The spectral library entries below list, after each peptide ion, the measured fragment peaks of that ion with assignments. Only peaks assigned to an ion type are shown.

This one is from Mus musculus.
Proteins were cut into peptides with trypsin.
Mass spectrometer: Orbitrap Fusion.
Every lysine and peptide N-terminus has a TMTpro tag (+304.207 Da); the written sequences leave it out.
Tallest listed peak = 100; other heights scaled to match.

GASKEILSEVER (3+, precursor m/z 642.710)
175.1194=100 [y1]
304.1618=17 [y2]
305.2155=16 [tag ion]
362.2365=17 [b1]
403.2315=54 [y3]
433.2744=25 [b2]
476.8091=20 [b4^2]
541.3300=64 [b5^2]
597.8726=46 [b6^2]
619.3052=30 [y5]
688.9241=30 [b8-H2O^2]
697.9293=22 [b8^2]
732.3922=44 [y6]
762.4537=45 [b9^2]
845.4762=38 [y7]
Confidence: 99%

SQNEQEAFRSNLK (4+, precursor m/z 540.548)
120.0810=14 [imm. F]
216.0980=7 [internal NE-CO]
226.0827=22 [internal NE-H2O]
244.0934=11 [internal NE]
305.2154=41 [tag ion]
364.2526=12 [a1]
374.2371=31 [y4-H2O^2]
392.2477=100 [b1]
451.3216=55 [y1]
492.3120=17 [a2]
502.2967=20 [b2-H2O]
520.3068=89 [b2]
526.3143=7 [y6-NH3^2]
534.8290=28 [y6^2]
570.3486=67 [y7^2]
617.3193=9 [b3-NH3]
625.8649=11 [y8-H2O^2]
626.3602=13 [y8-NH3^2]
634.3501=55 [b3]
634.8692=48 [y8^2]
690.3864=17 [y9-NH3^2]
698.8987=33 [y9^2]
735.3986=10 [a4]
763.3928=26 [b4]
765.4796=19 [y4]
Confidence: 99%